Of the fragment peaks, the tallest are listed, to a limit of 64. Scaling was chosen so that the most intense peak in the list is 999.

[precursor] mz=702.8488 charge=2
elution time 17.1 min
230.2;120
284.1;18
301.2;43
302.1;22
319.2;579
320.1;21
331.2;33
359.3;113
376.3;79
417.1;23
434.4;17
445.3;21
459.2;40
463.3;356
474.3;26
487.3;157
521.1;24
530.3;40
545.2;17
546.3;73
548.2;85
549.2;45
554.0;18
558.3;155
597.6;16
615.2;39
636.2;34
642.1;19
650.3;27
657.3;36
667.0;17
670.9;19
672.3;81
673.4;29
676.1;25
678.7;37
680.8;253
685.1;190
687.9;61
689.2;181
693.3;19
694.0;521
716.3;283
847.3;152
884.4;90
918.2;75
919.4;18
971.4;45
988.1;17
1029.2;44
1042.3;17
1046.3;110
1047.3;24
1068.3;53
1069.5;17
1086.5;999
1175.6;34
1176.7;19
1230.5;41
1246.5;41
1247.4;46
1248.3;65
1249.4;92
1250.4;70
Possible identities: {"[+229.1629]-EQAGTPASDGSR": "99%"}
Molecular formula: C53[13C]4H94N17[15N]O23; Theoretical neutral mass: 1403.6844 Da; Error: -0.9 ppm; Share of listed intensity explained: 64%; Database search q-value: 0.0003
Identified fragments: {"y3-H2O": 301.2, "y3": 319.2, "a1": 331.2, "b1": 359.3, "y4-NH3": 417.1, "a2": 459.2, "b2": 487.3, "y5": 521.1, "a3": 530.3, "b3": 558.3, "b4": 615.2, "y7-NH3": 672.3, "y7-NH3 iso1": 673.4, "y7": 689.2, "prec-H2O(2+)": 694.0, "b5": 716.3, "y9": 847.3, "b7": 884.4, "y10": 918.2, "b8": 971.4, "y11": 1046.3, "y11 iso1": 1047.3, "b9": 1086.5, "b11": 1230.5}

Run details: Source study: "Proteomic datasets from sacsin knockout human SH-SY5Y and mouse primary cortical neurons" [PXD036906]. Organism(s): Mus musculus. Digestion: trypsin. Fragmentation = CID. Fragment m/z values are accurate only to about 0.5.